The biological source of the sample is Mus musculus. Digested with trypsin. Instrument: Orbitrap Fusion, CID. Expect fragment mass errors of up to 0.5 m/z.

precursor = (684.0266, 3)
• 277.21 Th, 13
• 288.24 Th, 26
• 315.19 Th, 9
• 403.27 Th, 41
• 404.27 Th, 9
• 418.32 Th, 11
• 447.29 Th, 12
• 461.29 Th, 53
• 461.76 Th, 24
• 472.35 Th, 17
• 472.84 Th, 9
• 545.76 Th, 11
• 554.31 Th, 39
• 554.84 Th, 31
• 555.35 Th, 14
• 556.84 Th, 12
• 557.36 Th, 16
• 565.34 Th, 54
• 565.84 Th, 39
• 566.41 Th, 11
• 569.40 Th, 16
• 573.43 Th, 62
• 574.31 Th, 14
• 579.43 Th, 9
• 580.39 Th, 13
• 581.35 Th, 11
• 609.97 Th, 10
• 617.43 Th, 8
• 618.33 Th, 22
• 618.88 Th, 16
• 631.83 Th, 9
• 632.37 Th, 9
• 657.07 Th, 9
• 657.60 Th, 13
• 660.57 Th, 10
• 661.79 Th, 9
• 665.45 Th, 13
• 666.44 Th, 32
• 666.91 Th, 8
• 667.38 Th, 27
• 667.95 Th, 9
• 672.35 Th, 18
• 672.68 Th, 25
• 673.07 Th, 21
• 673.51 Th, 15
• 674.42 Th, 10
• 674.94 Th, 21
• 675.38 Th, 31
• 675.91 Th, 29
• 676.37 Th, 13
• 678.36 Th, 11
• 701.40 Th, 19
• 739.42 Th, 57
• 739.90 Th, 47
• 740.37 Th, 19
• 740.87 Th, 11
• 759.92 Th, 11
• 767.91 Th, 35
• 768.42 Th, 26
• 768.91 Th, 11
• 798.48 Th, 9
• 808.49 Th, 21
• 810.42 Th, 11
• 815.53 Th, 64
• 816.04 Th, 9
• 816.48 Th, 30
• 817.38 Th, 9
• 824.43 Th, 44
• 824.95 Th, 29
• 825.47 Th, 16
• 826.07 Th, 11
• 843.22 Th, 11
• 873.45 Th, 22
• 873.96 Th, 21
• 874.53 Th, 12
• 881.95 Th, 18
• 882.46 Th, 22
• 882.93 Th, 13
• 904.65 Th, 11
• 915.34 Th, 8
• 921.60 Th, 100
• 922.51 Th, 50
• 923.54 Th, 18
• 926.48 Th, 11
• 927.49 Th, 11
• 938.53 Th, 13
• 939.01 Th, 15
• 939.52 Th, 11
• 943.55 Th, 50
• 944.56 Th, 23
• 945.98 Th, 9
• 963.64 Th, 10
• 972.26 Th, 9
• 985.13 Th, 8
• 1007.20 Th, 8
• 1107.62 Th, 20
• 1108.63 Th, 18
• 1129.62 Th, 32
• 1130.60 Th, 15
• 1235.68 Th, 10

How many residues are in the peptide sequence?
It has 14 residues.

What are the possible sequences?
(itraq8)-IM(ox)ENIWQNQGLDLR, almost certain, 99%

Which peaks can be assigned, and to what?
288.24 (y2), 403.27 (y3), 404.27 (y3+i), 418.32 (b1), 472.35 (y8²⁺), 565.34 (b2 or y9²⁺), 573.43 (y5), 574.31 (y5+i), 618.33 (b7²⁺), 666.44 (a3), 675.38 (b8²⁺), 701.40 (y6), 739.42 (b9²⁺), 767.91 (b10²⁺), 808.49 (b4), 815.53 (y7), 824.43 (b11²⁺), 881.95 (b12²⁺), 921.60 (b5), 922.51 (b5+i), 938.53 (b13²⁺), 943.55 (y8), 944.56 (y8+i), 1107.62 (b6), 1129.62 (y9), 1130.60 (y9+i), 1235.68 (b7)

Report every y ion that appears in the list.
y2, y3, y5, y6, y7, y8 and y9.

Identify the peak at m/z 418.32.
What appears at m/z 418.32 is b1, namely the first residue (I), charge 1+.

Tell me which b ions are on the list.
b1, b4, b5, b6, b7, b8, b9, b10, b11, b12 and b13.